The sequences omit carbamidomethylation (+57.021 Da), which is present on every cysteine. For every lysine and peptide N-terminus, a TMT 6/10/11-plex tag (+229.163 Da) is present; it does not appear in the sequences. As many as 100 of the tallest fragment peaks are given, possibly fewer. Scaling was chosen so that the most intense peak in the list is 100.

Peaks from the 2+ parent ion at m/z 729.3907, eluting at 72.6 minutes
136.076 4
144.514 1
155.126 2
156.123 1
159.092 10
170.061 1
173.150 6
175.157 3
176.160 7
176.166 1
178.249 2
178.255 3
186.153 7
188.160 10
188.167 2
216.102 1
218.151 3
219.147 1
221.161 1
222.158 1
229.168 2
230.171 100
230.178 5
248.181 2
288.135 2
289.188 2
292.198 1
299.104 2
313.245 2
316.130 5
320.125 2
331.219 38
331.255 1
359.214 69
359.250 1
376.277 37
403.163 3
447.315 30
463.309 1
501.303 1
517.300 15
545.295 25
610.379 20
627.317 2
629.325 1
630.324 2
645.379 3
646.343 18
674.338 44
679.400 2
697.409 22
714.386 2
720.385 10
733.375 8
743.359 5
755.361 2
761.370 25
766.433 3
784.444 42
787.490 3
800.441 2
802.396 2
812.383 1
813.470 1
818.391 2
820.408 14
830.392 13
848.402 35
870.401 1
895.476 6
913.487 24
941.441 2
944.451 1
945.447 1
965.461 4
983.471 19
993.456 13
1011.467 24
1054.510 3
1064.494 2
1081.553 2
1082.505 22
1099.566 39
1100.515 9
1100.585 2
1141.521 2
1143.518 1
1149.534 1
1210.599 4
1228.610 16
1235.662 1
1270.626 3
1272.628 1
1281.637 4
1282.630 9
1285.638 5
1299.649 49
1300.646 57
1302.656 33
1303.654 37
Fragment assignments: 230.171 whole tag; 359.214 b1; 674.338 b3; 784.444 y5; 1099.566 y7; 331.219 a1; 376.277 y1; 848.402 b5; 447.315 y2; 545.295 b2; 761.370 b4; 1011.467 b6; 913.487 y6; 1082.505 b7; 697.409 y4; 610.379 y3; 983.471 a6; 646.343 a3; 517.300 a2; 820.408 a5; 993.456 b6-H2O; 830.392 b5-H2O; 720.385 p-H2O(2+); 159.092 W immonium; 733.375 a4; 895.476 y6-H2O; 316.130 internal WE; 743.359 b4-H2O; 136.076 Y immonium; 766.433 y5-H2O; 1054.510 a7; 403.163 internal WES; 1064.494 b7-H2O; 288.135 internal WE-CO; 1081.553 y7-H2O; 679.400 y4-H2O; 359.250 y1-NH3
Peptide: EWESSYAK
Assignment confidence: very strong
Modifications: only the fixed ones; Elemental formula: C61[13C]8H102N12[15N]2O20; Precursor mass error: +4.4 ppm; Protein: Lipolytic protein G-D-S-L family (Dhaf_4411, B8FVL4); Residues: 172-179

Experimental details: The sample was obtained from Desulfitobacterium hafniense DCB-2. Peptides were generated by digestion with trypsin. Data were collected with HCD fragmentation on Orbitrap Fusion Lumos.